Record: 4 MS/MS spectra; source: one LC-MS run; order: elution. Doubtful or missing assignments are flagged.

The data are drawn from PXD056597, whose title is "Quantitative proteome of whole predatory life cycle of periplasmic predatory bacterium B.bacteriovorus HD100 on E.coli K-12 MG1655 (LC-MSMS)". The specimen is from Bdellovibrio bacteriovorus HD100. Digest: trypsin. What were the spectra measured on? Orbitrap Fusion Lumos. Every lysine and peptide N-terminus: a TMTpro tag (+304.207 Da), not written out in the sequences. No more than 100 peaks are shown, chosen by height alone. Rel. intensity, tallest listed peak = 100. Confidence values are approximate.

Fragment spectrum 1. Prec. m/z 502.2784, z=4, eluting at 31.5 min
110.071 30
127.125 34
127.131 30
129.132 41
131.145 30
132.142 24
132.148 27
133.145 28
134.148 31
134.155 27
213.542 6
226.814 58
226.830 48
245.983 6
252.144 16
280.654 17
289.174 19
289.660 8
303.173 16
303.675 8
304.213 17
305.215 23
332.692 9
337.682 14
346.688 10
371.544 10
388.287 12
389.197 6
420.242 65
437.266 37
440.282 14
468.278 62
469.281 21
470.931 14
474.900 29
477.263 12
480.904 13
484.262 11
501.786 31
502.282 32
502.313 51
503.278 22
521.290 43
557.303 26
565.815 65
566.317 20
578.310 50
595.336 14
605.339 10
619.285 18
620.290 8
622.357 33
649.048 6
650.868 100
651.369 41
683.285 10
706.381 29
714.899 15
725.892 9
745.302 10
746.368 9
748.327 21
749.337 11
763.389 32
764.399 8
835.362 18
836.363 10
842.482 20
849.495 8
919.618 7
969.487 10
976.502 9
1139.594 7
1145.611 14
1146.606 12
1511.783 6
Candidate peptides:
1. DTGQGLQEHEKR 99%
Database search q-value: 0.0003
Peak annotations: 304.213 = y2^2, 437.266 = y4^2, 565.815 = y6^2, 622.357 = y7^2, 650.868 = y8^2, 714.899 = y9^2, 420.242 = b1, 521.290 = b2, 578.310 = b3, 763.389 = b5, 557.303 = y6-NH3^2, 746.368 = b5-NH3, 502.282 = prec^4, 110.071 = Imm-H, 305.215 = whole tag, 127.125 = tag reporter, 127.131 = tag reporter, 129.132 = tag reporter, 131.145 = tag reporter, 132.142 = tag reporter, 132.148 = tag reporter, 133.145 = tag reporter, 134.148 = tag reporter, 134.155 = tag reporter, 566.317 = y6^2+i, 651.369 = y8^2+i, 764.399 = b5+i

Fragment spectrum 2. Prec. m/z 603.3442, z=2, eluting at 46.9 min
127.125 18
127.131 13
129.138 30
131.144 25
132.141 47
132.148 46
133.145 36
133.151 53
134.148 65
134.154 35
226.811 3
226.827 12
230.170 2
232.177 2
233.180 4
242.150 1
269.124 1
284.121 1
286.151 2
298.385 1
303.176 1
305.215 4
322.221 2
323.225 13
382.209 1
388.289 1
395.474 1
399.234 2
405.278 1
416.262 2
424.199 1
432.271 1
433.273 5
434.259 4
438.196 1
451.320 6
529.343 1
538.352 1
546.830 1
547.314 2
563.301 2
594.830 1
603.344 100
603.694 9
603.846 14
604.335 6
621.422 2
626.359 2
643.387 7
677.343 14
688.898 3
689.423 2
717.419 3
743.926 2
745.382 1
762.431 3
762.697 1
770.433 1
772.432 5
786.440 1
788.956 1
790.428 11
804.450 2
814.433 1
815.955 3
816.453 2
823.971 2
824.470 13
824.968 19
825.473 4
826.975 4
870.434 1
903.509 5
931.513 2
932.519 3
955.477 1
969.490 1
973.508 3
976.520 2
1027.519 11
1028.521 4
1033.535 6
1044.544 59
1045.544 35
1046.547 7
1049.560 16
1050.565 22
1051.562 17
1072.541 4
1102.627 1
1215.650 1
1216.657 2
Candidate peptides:
1. EENILQR 99%
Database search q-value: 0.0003
Peak annotations: 303.176 = y2, 416.262 = y3, 529.343 = y4, 643.387 = y5, 772.432 = y6, 434.259 = b1, 563.301 = b2, 677.343 = b3, 790.428 = b4, 903.509 = b5, 286.151 = y2-NH3, 399.234 = y3-NH3, 626.359 = y5-NH3, 762.431 = a4, 594.830 = prec-NH3^2, 603.344 = prec^2, 305.215 = whole tag, 127.125 = tag reporter, 127.131 = tag reporter, 129.138 = tag reporter, 131.144 = tag reporter, 132.141 = tag reporter, 132.148 = tag reporter, 133.145 = tag reporter, 133.151 = tag reporter, 134.148 = tag reporter, 134.154 = tag reporter, 603.846 = prec^2+i

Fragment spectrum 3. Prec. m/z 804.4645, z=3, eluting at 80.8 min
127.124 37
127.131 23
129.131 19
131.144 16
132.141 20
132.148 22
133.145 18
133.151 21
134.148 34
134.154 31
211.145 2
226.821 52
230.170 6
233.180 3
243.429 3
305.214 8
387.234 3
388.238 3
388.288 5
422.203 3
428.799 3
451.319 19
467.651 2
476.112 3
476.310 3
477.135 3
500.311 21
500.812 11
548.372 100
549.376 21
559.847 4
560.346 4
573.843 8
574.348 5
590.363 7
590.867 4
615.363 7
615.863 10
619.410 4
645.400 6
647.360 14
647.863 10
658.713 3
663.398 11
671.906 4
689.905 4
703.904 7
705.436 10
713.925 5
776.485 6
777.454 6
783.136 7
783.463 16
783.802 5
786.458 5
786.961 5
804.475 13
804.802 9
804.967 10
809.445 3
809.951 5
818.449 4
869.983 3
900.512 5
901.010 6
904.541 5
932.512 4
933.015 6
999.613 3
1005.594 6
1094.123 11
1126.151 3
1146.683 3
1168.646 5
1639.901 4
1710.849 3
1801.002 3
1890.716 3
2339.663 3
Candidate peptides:
1. KFDFM[+15.9949]ITQLDPK 99%
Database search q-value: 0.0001
Peak annotations: 451.319 = y1, 548.372 = y2, 663.398 = y3, 776.485 = y4, 904.541 = y5, 1005.594 = y6, 559.847 = y7^2, 999.613 = b3, 500.311 = b3^2, 1146.683 = b4, 573.843 = b4^2, 647.360 = b5^2, 703.904 = b6^2, 818.449 = b8^2, 932.512 = b10^2, 809.445 = b8-H2O^2, 809.951 = b8-NH3^2, 783.136 = prec-CH4SO^3, 305.214 = whole tag, 127.124 = tag reporter, 127.131 = tag reporter, 129.131 = tag reporter, 131.144 = tag reporter, 132.141 = tag reporter, 132.148 = tag reporter, 133.145 = tag reporter, 133.151 = tag reporter, 134.148 = tag reporter, 134.154 = tag reporter, 500.812 = b3^2+i, 549.376 = y2+i, 560.346 = y7^2+i, 574.348 = b4^2+i, 647.863 = b5^2+i, 783.463 = prec-CH4SO^3+i, 783.802 = prec-CH4SO^3+2i, 933.015 = b10^2+i

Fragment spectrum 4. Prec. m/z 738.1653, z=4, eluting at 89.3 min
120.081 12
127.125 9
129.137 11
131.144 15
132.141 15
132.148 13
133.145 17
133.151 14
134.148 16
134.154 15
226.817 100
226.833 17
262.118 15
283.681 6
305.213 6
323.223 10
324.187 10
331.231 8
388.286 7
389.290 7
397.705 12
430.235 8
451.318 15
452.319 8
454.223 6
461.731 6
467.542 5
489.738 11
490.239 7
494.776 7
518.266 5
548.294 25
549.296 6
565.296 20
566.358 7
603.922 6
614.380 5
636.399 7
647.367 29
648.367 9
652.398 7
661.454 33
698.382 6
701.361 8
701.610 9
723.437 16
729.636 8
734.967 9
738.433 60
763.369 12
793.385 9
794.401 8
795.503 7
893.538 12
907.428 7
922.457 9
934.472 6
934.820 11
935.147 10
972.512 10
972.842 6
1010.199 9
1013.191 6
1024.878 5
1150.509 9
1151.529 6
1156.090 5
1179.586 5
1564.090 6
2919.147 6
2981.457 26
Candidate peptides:
1. MEPMNAGDLAFFDKIPLK 45%
2. MEPMNAGDIAFFDKIPLK 45%
Peak annotations for the leading candidate: 451.318 = y1, 661.454 = y3, 331.231 = y3^2, 603.922 = y5^2, 734.967 = y7^2, 565.296 = b2, 793.385 = b4, 907.428 = b5, 1150.509 = b8, 120.081 = Imm-F, 305.213 = whole tag, 127.125 = tag reporter, 129.137 = tag reporter, 131.144 = tag reporter, 132.141 = tag reporter, 132.148 = tag reporter, 133.145 = tag reporter, 133.151 = tag reporter, 134.148 = tag reporter, 134.154 = tag reporter, 452.319 = y1+i